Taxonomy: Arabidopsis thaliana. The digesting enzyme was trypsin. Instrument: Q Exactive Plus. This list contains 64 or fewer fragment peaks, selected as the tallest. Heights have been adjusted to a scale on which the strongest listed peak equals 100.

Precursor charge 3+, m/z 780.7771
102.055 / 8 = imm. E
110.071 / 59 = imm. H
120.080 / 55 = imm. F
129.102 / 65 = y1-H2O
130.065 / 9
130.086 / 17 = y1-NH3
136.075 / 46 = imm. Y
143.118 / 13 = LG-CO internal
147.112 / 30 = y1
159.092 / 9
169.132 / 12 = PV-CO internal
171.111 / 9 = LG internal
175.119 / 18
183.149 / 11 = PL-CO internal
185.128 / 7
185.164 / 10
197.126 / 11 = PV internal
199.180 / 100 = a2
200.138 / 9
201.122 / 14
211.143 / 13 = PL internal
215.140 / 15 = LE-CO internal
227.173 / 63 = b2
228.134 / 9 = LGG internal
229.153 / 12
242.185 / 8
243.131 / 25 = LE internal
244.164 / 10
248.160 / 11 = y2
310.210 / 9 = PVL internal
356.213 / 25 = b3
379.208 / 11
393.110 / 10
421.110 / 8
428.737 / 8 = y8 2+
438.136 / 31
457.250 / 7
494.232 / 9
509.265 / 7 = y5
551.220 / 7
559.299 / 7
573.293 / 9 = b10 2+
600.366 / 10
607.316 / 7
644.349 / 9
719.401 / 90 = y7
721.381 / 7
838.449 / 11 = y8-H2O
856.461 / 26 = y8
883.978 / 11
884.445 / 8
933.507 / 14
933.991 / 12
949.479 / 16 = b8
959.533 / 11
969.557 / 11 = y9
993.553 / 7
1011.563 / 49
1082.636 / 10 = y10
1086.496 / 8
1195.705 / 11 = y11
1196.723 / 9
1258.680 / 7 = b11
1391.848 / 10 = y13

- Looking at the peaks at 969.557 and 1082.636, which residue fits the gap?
  The observed gap, 113.079, agrees with the residue mass of leucine or isoleucine (L/I), 113.084.

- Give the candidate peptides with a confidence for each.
  * LLEMGYKNPVLLLHPLGGFTK (99%)